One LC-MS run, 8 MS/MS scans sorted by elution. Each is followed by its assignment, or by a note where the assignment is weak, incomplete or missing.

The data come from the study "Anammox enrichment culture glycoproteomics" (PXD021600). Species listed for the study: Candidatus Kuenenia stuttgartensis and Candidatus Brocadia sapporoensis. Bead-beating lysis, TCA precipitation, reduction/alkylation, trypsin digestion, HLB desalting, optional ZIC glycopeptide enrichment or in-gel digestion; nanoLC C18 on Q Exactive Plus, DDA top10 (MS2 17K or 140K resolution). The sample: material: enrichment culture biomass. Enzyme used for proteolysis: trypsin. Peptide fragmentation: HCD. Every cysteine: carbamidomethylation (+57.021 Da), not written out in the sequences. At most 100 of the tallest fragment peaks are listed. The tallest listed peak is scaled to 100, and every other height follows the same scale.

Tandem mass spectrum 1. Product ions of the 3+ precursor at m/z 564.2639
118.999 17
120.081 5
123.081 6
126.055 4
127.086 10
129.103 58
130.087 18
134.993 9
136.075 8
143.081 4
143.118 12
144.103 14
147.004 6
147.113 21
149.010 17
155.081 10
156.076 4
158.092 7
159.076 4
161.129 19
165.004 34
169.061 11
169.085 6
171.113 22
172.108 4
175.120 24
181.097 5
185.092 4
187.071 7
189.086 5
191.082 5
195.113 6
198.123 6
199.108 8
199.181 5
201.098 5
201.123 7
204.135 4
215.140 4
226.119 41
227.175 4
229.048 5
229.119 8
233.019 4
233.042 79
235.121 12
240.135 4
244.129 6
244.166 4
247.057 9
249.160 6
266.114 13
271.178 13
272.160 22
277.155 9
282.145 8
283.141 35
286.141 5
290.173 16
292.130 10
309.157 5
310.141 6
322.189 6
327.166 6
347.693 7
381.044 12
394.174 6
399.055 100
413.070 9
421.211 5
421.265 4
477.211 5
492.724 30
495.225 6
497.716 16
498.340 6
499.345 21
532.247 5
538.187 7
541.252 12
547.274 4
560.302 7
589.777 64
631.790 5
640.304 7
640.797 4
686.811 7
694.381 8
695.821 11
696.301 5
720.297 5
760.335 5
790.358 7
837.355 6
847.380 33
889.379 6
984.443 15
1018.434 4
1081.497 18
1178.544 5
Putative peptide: EGPQTPPHGGGEQEE(me)K (prob. 0.85)
Elemental formula: C70H107N21O28
Mass error: +6.2 ppm
Backbone bonds with an ion: 10 of 15
Observed mass: 1689.770 Da
Order taken from the database: E1-G2, P3-Q4, G10-E12, Q13-E14
Peaks accounted for: 147.113 = y1 +K, 290.173 = y2 +E(me), 547.274 = y4 +QE, 790.358 = y7 +GGE, 847.380 = y8 +G, 984.443 = y9 +H, 492.724 = y9 2+, 1081.497 = y10 +P, 541.252 = y10 2+, 1178.544 = y11 +P, 589.777 = y11 2+, 640.304 = y12 2+ +T, 187.071 = b2 +EG, 129.103 = y1-H2O, 130.087 = y1-NH3, 272.160 = y2-H2O, 532.247 = y10-H2O 2+, 631.790 = y12-NH3 2+, 695.821 = y13-NH3 2+, 169.061 = b2-H2O, 266.114 = b3-H2O, 394.174 = b4-H2O, 495.225 = b5-H2O, 159.076 = a2, 283.141 = internal-GPQ, 309.157 = internal-PQT-H2O, 327.166 = internal-PQT

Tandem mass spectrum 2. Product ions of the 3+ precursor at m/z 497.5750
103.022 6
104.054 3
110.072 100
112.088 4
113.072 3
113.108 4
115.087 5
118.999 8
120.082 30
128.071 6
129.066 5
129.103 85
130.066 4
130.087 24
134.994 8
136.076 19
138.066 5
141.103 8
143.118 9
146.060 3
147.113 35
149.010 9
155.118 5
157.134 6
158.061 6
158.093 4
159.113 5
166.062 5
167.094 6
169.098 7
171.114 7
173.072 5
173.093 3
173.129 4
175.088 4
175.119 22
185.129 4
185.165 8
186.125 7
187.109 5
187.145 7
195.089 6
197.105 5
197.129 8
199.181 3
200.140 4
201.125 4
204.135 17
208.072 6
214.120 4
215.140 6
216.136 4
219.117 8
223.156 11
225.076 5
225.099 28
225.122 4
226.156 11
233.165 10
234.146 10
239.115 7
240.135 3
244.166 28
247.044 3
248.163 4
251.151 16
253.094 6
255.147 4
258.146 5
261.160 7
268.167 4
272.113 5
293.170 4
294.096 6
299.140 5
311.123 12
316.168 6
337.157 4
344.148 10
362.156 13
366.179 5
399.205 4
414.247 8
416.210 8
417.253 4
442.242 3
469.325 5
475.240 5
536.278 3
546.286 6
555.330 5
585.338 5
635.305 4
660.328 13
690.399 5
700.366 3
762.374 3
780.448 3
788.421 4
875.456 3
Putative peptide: HTDNFSKNELER via the M+1 peak (prob. 0.85)
Elemental formula: C62H96N20O23
Backbone bonds with an ion: 7 of 11
Observed mass: 1489.703 Da (M+1 peak)
Order taken from the database: H1-T2, D3-F5, L10-E11
Peaks accounted for: 175.119 = y1 +R, 417.253 = y3 +LE, 546.286 = y4 +E, 660.328 = y5 +N, 788.421 = y6 +K, 875.456 = y7 +S, 239.115 = b2 +HT, 158.093 = y1-NH3, 110.072 = Imm-H, 112.088 = Imm-R-NH3, 120.082 = Imm-F

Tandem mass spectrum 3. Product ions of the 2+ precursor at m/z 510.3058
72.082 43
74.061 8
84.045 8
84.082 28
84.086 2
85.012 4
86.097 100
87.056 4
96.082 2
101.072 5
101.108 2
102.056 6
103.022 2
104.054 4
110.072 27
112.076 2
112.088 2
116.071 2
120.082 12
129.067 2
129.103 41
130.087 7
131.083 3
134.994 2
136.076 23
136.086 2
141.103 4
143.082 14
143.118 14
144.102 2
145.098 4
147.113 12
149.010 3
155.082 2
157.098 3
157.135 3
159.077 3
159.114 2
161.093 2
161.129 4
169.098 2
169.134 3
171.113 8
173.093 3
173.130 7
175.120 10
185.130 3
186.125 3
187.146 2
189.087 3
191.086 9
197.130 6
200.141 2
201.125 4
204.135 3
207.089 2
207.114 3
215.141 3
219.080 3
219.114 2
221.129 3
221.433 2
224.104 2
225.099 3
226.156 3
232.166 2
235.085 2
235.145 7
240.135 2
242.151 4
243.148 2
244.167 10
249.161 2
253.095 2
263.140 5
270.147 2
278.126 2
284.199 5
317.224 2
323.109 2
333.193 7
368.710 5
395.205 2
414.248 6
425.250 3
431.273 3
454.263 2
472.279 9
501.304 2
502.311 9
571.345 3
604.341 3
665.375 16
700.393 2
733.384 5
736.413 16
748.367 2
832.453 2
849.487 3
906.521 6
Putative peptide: LGLAYANK(me)R (prob. 0.90)
Elemental formula: C46H78N14O12
Mass error: +4.6 ppm
Backbone bonds with an ion: 7 of 8
Observed mass: 1018.597 Da
Order taken from the database: N7-K8
Peaks accounted for: 175.120 = y1 +R, 431.273 = y3 +NK(me), 502.311 = y4 +A, 665.375 = y5 +Y, 333.193 = y5 2+, 736.413 = y6 +A, 368.710 = y6 2+, 849.487 = y7 +L, 425.250 = y7 2+, 906.521 = y8 +G, 171.113 = b2 +LG, 284.199 = b3 +L, 414.248 = y3-NH3, 243.148 = y4-NH3 2+, 143.118 = a2, 501.304 = parent-H2O 2+, 242.151 = internal-GLA, 86.097 = Imm-L/I, 87.056 = Imm-N, 112.088 = Imm-R-NH3, 136.076 = Imm-Y

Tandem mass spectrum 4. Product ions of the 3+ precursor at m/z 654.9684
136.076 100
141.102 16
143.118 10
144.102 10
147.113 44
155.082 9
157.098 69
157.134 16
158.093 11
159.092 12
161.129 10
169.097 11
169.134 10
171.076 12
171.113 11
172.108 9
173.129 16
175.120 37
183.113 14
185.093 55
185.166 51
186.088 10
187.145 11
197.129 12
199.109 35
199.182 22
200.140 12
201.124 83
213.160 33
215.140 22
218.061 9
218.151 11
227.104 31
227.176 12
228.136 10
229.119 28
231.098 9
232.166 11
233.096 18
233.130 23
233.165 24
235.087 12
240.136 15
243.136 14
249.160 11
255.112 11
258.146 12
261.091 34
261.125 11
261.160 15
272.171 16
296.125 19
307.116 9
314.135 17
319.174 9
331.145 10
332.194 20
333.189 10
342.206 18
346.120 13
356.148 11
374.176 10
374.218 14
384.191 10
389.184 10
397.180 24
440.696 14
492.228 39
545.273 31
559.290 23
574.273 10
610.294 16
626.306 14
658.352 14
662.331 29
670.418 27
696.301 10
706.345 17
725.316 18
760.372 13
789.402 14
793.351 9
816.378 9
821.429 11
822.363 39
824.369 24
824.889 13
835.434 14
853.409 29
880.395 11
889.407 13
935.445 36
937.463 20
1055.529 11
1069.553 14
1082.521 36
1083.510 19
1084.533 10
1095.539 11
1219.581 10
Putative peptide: SPEEGSGVHFICGICGQK via the M+1 peak (prob. 0.99)
Elemental formula: C82H128N24O28S2
Backbone bonds with an ion: 11 of 17
Observed mass: 1961.883 Da (M+1 peak)
Order taken from the database: S1-P2, G5-V8, G13-I14, G16-Q17
Peaks accounted for: 147.113 = y1 +K, 332.194 = y3 +GQ, 492.228 = y4 +C, 662.331 = y6 +GI, 822.363 = y7 +C, 935.445 = y8 +I, 1082.521 = y9 +F, 1219.581 = y10 +H, 610.294 = y10 2+, 760.372 = y14 2+, 824.889 = y15 2+ +E, 889.407 = y16 2+ +E, 185.093 = b2 +SP, 314.135 = b3 +E, 880.395 = b9, 440.696 = b9 2+, 258.146 = y2-NH3, 816.378 = y15-NH3 2+, 296.125 = b3-H2O, 725.316 = b8-H2O, 157.098 = a2, 331.145 = internal-ICG, 346.120 = internal-CGQ, 356.148 = internal-PEE

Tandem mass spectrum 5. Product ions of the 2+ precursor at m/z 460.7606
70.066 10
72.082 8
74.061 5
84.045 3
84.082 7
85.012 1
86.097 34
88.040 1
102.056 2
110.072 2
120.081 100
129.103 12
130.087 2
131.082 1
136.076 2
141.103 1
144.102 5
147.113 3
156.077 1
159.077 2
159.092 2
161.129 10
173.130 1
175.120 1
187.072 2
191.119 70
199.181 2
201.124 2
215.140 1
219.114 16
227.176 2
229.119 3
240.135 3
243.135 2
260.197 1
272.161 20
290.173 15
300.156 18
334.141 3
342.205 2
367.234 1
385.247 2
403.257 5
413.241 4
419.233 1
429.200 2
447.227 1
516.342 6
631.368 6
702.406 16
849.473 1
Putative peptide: AFADLIE(me)K (prob. 0.90)
Elemental formula: C43H69N9O13
Mass error: +5.6 ppm
Backbone bonds with an ion: 7 of 7
Observed mass: 919.507 Da
Order taken from the database: none
Peaks accounted for: 147.113 = y1 +K, 290.173 = y2 +E(me), 403.257 = y3 +I, 516.342 = y4 +L, 631.368 = y5 +D, 702.406 = y6 +A, 849.473 = y7 +F, 219.114 = b2 +AF, 129.103 = y1-H2O, 130.087 = y1-NH3, 272.161 = y2-H2O, 385.247 = y3-H2O, 191.119 = a2, 159.077 = internal-AD-CO, 187.072 = internal-AD, 199.181 = internal-LI-CO, 201.124 = internal-DL-CO, 227.176 = internal-LI, 229.119 = internal-DL, 300.156 = internal-ADL, 334.141 = internal-FAD, 342.205 = internal-DLI, 413.241 = internal-ADLI, 447.227 = internal-FADL, 84.082 = Imm-K-NH3, 86.097 = Imm-L/I, 88.040 = Imm-D, 120.081 = Imm-F

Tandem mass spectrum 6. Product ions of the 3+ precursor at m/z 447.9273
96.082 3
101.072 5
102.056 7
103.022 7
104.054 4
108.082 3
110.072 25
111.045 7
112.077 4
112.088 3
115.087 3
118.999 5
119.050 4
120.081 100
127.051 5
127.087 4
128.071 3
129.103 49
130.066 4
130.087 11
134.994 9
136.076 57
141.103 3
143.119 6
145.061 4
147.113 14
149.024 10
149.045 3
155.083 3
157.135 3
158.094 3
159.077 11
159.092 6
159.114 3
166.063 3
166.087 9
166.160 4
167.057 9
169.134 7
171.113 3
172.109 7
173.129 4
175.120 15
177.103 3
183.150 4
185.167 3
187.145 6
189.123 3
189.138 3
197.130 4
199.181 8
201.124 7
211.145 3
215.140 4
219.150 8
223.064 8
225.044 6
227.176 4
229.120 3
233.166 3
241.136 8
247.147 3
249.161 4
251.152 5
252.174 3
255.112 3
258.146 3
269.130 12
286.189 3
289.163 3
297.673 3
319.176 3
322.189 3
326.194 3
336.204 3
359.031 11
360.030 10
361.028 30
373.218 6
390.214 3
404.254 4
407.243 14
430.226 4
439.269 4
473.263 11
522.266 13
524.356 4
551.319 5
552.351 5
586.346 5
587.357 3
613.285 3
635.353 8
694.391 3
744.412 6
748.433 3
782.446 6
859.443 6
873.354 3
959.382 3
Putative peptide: NKLHTLIDAFR(me) (prob. 0.55)
Observed mass: 1340.760 Da
Peaks accounted for: 189.138 = y1 +R(me), 336.204 = y2 +F, 407.243 = y3 +A, 522.266 = y4 +D, 635.353 = y5 +I, 748.433 = y6 +L, 247.147 = b4 2+, 297.673 = b5 2+ +T, 172.109 = y1-NH3, 319.176 = y2-NH3, 390.214 = y3-NH3, 289.163 = b5-NH3 2+, 110.072 = Imm-H, 120.081 = Imm-F

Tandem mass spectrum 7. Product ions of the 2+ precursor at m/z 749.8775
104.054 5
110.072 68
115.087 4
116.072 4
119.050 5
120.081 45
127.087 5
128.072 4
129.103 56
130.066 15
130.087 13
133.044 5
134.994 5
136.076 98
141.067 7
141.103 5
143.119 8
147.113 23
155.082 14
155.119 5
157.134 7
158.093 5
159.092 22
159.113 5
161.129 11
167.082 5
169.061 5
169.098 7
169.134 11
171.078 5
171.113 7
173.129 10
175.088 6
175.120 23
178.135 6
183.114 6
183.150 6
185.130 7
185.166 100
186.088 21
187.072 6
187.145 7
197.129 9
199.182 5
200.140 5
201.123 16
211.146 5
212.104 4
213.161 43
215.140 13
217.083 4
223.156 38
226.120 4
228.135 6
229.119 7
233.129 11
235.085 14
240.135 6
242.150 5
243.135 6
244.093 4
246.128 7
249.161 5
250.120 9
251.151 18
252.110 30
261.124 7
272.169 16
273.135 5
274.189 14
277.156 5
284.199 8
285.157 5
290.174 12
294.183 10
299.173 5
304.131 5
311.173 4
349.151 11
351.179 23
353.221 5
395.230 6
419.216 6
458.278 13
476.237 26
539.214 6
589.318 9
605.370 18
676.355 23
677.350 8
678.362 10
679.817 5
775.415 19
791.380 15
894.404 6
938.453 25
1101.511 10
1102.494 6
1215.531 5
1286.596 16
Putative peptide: VIANYFDSLGEE(me)K (prob. 0.85)
Elemental formula: C68H103N15O23
Mass error: +3.5 ppm
Backbone bonds with an ion: 11 of 12
Observed mass: 1497.740 Da
Order taken from the database: V1-I2
Peaks accounted for: 147.113 = y1 +K, 290.174 = y2 +E(me), 419.216 = y3 +E, 476.237 = y4 +G, 589.318 = y5 +L, 676.355 = y6 +S, 791.380 = y7 +D, 938.453 = y8 +F, 1101.511 = y9 +Y, 1286.596 = y11 +AN, 213.161 = b2 +VI, 284.199 = b3 +A, 129.103 = y1-H2O, 130.087 = y1-NH3, 185.166 = a2, 299.173 = internal-IAN, 349.151 = internal-ANY, 120.081 = Imm-F, 136.076 = Imm-Y

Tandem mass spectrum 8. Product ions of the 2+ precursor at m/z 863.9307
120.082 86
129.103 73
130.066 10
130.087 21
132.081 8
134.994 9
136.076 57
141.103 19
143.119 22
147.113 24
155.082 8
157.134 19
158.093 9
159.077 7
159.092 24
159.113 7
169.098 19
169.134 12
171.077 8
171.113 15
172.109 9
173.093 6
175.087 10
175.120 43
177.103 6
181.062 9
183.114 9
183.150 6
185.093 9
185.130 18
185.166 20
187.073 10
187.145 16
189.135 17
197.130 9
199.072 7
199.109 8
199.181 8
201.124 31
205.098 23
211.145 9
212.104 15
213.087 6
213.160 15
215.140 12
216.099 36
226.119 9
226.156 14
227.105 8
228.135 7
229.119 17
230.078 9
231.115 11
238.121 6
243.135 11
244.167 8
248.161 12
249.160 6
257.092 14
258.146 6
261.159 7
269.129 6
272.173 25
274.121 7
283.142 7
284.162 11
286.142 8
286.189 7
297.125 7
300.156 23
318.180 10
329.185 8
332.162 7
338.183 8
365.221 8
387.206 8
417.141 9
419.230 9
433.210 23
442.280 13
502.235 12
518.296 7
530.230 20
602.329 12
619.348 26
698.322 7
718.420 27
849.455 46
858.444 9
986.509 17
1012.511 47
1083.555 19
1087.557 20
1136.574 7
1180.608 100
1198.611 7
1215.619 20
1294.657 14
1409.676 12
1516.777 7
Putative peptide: FGLDNPAYMVTVTE(me)R (prob. 0.70) / FGLDNPAYMVTVTER(me) (prob. 0.15)
Observed mass: 1725.847 Da
Peaks accounted for for the first candidate: 175.120 = y1 +R, 419.230 = y3 +TE(me), 518.296 = y4 +V, 619.348 = y5 +T, 718.420 = y6 +V, 849.455 = y7 +M, 1012.511 = y8 +Y, 1083.555 = y9 +A, 1180.608 = y10 +P, 1294.657 = y11 +N, 205.098 = b2 +FG, 318.180 = b3 +L, 433.210 = b4 +D, 1409.676 = b13, 158.093 = y1-NH3, 530.230 = b5-NH3, 698.322 = b7-NH3, 177.103 = a2, 283.142 = internal-NPA, 286.142 = internal-GLD, 332.162 = internal-PAY, 120.082 = Imm-F, 136.076 = Imm-Y